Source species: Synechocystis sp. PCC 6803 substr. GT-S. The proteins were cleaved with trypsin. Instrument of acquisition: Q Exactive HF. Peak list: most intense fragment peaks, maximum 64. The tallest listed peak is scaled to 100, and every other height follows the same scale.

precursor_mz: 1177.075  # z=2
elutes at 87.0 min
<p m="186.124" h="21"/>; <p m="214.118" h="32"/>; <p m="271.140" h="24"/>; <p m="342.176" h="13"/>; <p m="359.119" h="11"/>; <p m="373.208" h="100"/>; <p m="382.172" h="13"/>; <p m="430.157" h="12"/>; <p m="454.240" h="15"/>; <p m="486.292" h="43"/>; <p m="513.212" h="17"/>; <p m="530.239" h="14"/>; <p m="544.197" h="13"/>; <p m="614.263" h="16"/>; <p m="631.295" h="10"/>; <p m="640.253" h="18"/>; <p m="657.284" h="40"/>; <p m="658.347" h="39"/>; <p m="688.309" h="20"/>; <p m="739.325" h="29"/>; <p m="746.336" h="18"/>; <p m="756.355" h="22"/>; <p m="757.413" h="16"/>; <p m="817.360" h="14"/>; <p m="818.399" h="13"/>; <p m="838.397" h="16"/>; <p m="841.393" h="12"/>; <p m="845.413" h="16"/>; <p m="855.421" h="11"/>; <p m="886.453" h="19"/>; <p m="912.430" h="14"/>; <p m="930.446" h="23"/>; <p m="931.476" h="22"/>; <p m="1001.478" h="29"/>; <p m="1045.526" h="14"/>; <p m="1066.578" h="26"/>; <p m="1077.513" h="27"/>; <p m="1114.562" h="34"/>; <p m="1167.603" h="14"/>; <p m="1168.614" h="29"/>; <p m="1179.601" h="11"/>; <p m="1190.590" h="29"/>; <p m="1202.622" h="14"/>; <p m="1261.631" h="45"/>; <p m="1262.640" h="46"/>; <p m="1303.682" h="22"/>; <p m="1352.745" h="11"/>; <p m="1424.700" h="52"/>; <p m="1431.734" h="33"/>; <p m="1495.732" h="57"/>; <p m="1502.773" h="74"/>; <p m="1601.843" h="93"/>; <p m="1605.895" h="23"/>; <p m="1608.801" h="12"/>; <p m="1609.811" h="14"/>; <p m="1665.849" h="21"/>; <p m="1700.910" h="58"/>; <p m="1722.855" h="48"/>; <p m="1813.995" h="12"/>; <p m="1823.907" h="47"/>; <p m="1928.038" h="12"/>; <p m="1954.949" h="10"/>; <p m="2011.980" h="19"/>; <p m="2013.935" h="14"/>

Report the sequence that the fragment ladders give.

A neutral mass of 2352.135 Da follows from the precursor at m/z 1177.075 with charge 2+.

For the y series, read from the C-terminus and start from water plus a proton (19.018):
y? 373.208: +354.190 = a gap (residues unknown)
y? 486.292: +113.084 = L/I
y? 658.347: +172.055 = a gap consistent with D + G
y? 757.413: +99.066 = V
y? 886.453: +129.040 = E
y? 1001.478: +115.025 = D
y? 1114.562: +113.084 = L/I
y? 1261.631: +147.069 = F
y? 1424.700: +163.069 = Y
y? 1495.732: +71.032 = A
y? 1665.849: +170.117 = a gap consistent with A + V, or G + L/I
y? 1722.855: +57.006 = G
y? 1823.907: +101.052 = T
y? 1954.949: +131.042 = M
y? 2011.980: +57.031 = G
From: last y ion; to: whole peptide (MH+); difference: 341.16 = a gap (residues unknown)

b series read N-terminus first; origin at a proton (1.007):
b2 214.118: +213.111 = a gap consistent with G + R, or N + V
b3 271.140: +57.022 = G
b4 342.176: +71.036 = A
b6 530.239: +188.063 = a gap consistent with G + M, or S + T
b8 688.309: +158.070 = a gap consistent with A + S, or G + T

Reading, N- to C-terminus: (213.111 Da)GAGMTG(170.117 Da)AYFLDEV(172.055 Da)L(354.190 Da) (unresolved stretches are given as masses). L = Leu or Ile.

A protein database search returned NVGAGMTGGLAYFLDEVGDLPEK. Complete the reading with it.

The gap of 213.111 is NV, calculated 213.111.
The gap of 170.117 is GL, calculated 170.106.
The gap of 172.055 is GD, calculated 172.048.
The gap of 354.190 is PEK, calculated 354.190.
Whole peptide: calculated 2352.131 Da, measured 2352.135.

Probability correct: 99%
Ion assignments:
186.124: a2
214.118: b2
271.140: b3
342.176: b4
373.208: y3
382.172: b5-NH3
486.292: y4
513.212: b6-NH3
530.239: b6
614.263: b7-NH3
658.347: y6
688.309: b8
757.413: y7
841.393: b10-NH3
886.453: y8
912.430: b11-NH3
1001.478: y9
1114.562: y10
1261.631: y11
1262.640: y11 M+1
1424.700: y12
1495.732: y13
1665.849: y15
1722.855: y16
1823.907: y17
1954.949: y18
2011.980: y19